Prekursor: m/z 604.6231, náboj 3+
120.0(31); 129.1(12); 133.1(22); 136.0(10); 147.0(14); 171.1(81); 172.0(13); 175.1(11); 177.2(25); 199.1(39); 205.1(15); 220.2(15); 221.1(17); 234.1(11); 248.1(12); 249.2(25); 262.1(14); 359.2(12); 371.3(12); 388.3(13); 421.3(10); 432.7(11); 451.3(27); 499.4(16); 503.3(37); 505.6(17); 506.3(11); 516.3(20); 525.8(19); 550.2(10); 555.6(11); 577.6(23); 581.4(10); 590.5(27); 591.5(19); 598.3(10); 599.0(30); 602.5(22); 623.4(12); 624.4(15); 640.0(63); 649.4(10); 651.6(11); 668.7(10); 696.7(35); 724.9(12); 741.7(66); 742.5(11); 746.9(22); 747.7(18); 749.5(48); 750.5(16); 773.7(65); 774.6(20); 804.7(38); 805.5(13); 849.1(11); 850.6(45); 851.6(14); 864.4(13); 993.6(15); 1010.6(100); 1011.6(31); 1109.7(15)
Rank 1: GFDTLVEGESYDARPR 99%
Elemental formula: C78H118N22O28 | Theoretical neutral mass: 1810.8486 Da | Precursor mass error: -0.6 ppm | Intensity explained: 29% | Backbone bonds with an ion: 10 of 15 | From protein: Uncharacterized protein (TGME49_311770, S8GCF2) | Species: Toxoplasma gondii
Annotated peaks: y1 (175.1), y4 (499.4), y7 (864.4), y7++ (432.7), y8 (993.6), y9++ (525.8), y10++ (590.5), y11++ (640.0), y12++ (696.7), y13++ (746.9), y14++ (804.7), b2 (205.1), b4 (421.3), b5-H2O (516.3), a2 (177.2), a5 (506.3), prec-H2O+++ (599.0), imm F (120.0), imm Y (136.0)

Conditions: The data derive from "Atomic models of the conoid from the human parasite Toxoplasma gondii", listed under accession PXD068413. This one is from Toxoplasma gondii. Enzyme used for proteolysis: trypsin. Measurements were performed with Orbitrap Eclipse as the instrument. Fragment m/z values are accurate only to about 0.5.